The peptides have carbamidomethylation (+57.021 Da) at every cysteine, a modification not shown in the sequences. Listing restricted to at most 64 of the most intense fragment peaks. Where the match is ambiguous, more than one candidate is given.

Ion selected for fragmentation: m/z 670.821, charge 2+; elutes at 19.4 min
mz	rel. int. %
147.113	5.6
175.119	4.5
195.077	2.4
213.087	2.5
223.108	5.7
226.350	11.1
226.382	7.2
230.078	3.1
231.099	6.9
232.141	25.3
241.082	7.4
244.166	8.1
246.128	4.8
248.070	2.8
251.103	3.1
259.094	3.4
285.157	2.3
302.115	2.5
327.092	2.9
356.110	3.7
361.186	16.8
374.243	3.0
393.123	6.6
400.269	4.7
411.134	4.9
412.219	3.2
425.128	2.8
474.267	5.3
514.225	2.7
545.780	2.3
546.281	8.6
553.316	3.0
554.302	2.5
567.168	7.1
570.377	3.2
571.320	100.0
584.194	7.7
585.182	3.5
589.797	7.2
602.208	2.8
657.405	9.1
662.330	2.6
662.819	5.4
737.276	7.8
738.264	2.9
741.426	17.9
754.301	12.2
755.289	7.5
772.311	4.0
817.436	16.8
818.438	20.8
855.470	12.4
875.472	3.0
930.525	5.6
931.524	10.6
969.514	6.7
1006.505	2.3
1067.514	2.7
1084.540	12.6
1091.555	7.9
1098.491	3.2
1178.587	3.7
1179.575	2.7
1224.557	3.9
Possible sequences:
1) YSCLCSAVRPK (very likely)
Mods: only the fixed ones | Formula: C56H93N17O17S2 | Explained intensity: 15% | Bonds covered: 8 of 10 | Protein: E3 ubiquitin-protein ligase TRIM32 (TRIM32, Q13049) | Position in protein: 507-517 | Precursor neutral mass: 1339.627 Da
Identified fragments: 147.11: y1; 244.17: y2; 400.27: y3; 570.38: y5; 657.41: y6; 817.44: y7; 930.53: y8; 545.78: y9^2+; 251.10: b2; 411.13: b3; 393.12: b3-H2O; 223.11: a2

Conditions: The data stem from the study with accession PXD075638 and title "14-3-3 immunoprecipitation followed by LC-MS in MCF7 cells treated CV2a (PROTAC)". Sample organism: Homo sapiens. The sample: strain: MCF7; material: cells; extract: pan-14-3-3 immunoprecipitation. The sample was digested using trypsin. How were the spectra acquired? On Orbitrap Exploris 480, using HCD.